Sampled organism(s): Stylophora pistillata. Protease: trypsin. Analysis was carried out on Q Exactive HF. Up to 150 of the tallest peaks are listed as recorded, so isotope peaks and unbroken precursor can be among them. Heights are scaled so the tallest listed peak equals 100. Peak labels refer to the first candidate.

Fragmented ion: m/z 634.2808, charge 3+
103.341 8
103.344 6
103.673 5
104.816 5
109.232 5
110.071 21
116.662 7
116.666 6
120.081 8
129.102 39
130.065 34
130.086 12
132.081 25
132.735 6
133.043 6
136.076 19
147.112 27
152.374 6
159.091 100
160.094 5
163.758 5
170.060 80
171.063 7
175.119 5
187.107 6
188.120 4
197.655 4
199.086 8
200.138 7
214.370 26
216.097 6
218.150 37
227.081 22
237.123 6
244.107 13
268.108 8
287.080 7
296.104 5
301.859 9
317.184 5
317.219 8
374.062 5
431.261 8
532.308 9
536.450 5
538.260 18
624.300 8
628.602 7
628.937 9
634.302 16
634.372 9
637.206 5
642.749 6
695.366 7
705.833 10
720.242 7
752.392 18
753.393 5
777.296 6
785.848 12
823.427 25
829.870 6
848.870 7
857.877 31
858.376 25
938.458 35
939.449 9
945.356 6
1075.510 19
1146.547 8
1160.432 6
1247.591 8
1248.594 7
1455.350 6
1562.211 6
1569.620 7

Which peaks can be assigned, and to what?
- y1, 147.112
- y2, 218.150
- y3, 317.219
- y4, 431.261
- y5, 532.308
- y6, 695.366
- y7, 752.392
- y8, 823.427
- y9, 938.458
- y10, 1075.510
- y10^2, 538.260
- y11, 1146.547
- y12, 1247.591
- y12^2, 624.300
- y13^2, 705.833
- y14^2, 785.848
- y16^2, 857.877
- b2, 244.107
- y1-18, 129.102
- y1-17, 130.086
- y2-18, 200.138
- y16-18^2, 848.870
- b8-18, 945.356
- parent-17^3, 628.602
- internal TN, 216.097
- imm(H), 110.071
- imm(C(cam)), 133.043
- imm(Y), 136.076
- imm(W), 159.091
- imm(W)+i, 160.094
- parent-17^3+i, 628.937
- y7+i, 753.393
- y16^2+i, 858.376
- y12+i, 1248.594

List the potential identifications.
WGSC[+57.0215]YTAHDAGYTNVAK
Conf.: 0.99

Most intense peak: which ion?
It is imm(W) at m/z 159.091: the immonium ion of tryptophan.